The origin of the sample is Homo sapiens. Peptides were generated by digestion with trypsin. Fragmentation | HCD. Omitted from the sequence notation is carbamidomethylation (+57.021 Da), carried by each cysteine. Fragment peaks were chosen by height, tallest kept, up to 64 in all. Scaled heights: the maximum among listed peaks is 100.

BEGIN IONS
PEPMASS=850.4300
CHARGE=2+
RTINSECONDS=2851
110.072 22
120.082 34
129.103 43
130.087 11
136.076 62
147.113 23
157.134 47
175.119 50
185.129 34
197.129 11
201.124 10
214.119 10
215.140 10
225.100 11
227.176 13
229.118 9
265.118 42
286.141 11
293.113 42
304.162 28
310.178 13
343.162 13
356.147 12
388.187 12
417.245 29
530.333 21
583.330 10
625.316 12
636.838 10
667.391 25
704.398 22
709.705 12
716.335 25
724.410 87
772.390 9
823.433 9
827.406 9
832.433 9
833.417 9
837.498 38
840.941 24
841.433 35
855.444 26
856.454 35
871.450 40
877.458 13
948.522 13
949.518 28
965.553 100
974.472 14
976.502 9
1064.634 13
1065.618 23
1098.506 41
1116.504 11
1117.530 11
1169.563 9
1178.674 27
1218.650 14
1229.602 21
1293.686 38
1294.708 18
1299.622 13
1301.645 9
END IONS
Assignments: y1+ +R (175.119), y2+ +E (304.162), y3+ +L (417.245), y4+ +I (530.333), y5+ +H (667.391), y6+ +G (724.410), y7+ +L (837.498), y8+ +Q (965.553), y9+ +V (1064.634), y10+ +N (1178.674), y11+ +D (1293.686), b2+ +EY (293.113), b10+ (1169.563), y8-NH3+ (948.522), b3-H2O+ (388.187), b6-H2O+ (716.335), a2+ (265.118), precursor-H2O++ (840.941), precursor-NH3++ (841.433), internal-LD-CO (201.124), internal-NV (214.119), internal-IL (227.176), internal-LD (229.118), internal-LDN (343.162), Imm-H (110.072), Imm-Y (136.076), y8-NH3+ M+1 (949.518)
Sequences that fit:
* EYLDNVQLGHILER picked at isotope +1 [probable]
Theoretical neutral mass: 1697.8737 Da
Bond coverage: 12 of 13
Source protein: ATP-binding cassette sub-family D member 3 (ABCD3, P28288)
Residues: 544-557
Observed mass: 1698.845 Da (M+1 peak)
Residues the ladder does not order: E1-Y2